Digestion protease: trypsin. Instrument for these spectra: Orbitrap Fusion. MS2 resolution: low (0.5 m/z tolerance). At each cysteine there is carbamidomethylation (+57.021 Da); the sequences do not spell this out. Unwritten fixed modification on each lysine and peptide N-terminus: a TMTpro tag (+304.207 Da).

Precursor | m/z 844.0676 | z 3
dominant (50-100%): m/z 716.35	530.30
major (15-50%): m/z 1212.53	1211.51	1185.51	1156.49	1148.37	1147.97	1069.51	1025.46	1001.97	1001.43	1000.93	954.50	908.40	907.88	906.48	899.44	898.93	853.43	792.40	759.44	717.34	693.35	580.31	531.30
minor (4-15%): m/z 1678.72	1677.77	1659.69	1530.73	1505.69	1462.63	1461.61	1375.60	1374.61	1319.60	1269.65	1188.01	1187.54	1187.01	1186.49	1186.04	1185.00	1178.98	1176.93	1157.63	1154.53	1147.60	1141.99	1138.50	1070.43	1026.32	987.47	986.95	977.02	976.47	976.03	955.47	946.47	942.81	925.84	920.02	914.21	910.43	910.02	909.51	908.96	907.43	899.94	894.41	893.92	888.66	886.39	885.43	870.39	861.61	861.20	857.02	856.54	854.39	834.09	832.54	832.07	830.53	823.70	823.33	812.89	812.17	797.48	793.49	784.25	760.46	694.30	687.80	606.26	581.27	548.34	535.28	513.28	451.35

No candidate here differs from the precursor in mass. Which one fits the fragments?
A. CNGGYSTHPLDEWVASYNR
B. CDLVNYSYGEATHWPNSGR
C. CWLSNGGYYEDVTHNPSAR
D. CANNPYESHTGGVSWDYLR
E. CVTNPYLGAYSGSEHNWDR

B, namely CDLVNYSYGEATHWPNSGR. Totals of matched b and y ions: 4 for A, 26 for B, 1 for C, 3 for D and 3 for E.

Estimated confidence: secure
Peaks accounted for: 513.28 is y(9)^2 or y(5)-17, 530.30 is y(5), 531.30 is y(5) iso1, 580.31 is b(2), 581.27 is b(2) iso1, 606.26 is y(11)^2, 687.80 is y(12)^2, 693.35 is b(3), 694.30 is b(3) iso1, 716.35 is y(6), 717.34 is y(6) iso1, 792.40 is b(4), 793.49 is b(4) iso1, 812.89 is y(14)^2, 830.53 is b(12)-18^2, 853.43 is y(7), 854.39 is y(7) iso1, 898.93 is b(13)-18^2, 906.48 is b(5), 907.43 is b(5) iso1, 907.88 is b(13)^2, 910.43 is y(16)-18^2, 954.50 is y(8), 955.47 is y(8) iso1, 976.03 is y(17)^2, 1000.93 is b(14)^2, 1025.46 is y(9), 1026.32 is y(9) iso1, 1069.51 is b(6), 1070.43 is b(6) iso1, 1138.50 is b(7)-18, 1154.53 is y(10), 1156.49 is b(7), 1157.63 is b(7) iso1, 1178.98 is b(18)^2, 1211.51 is y(11), 1212.53 is y(11) iso1, 1319.60 is b(8), 1374.61 is y(12), 1375.60 is y(12) iso1, 1461.61 is y(13), 1462.63 is y(13) iso1, 1505.69 is b(10), 1659.69 is b(12)-18, 1677.77 is b(12), 1678.72 is b(12) iso1